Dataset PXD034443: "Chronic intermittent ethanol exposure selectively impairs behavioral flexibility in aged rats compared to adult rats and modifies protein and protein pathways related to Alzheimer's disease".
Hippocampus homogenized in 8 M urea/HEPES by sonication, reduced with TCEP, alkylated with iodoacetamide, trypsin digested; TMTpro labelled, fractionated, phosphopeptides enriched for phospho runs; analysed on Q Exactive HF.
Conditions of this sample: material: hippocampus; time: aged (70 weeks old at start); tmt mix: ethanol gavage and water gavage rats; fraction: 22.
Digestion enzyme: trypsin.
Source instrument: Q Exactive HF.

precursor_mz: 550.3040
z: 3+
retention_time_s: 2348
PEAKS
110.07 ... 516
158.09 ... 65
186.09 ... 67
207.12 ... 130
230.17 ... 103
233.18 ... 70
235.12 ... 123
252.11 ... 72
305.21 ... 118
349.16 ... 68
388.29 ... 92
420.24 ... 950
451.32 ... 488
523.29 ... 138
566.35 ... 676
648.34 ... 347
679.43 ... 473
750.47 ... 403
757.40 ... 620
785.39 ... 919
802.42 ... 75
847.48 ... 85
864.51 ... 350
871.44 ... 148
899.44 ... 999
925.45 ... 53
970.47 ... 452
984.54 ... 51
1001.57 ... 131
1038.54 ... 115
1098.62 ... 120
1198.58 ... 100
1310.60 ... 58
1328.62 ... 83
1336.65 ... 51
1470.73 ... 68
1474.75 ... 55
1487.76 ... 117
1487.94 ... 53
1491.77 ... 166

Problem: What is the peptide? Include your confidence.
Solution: [TMTpro]-DMPHNALDK[TMTpro] (0.99)

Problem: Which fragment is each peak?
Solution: immonium H 110.07 | NA-CO internal 158.09 | NA internal 186.09 | PH-CO internal 207.12 | PH internal 235.12 | HN internal 252.11 | tag ion 305.21 | PHN internal 349.16 | b(1) 420.24 | y(1) 451.32 | a(2) 523.29 | y(2) 566.35 | b(3) 648.34 | y(3) 679.43 | y(4) 750.47 | a(4) 757.40 | b(4) 785.39 | y(5)-NH3 847.48 | y(5) 864.51 | a(5) 871.44 | b(5) 899.44 | b(6) 970.47 | y(6)-NH3 984.54 | y(6) 1001.57 | y(7) 1098.62 | b(8) 1198.58

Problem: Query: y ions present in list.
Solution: y1, y2, y3, y4, y5, y6 and y7.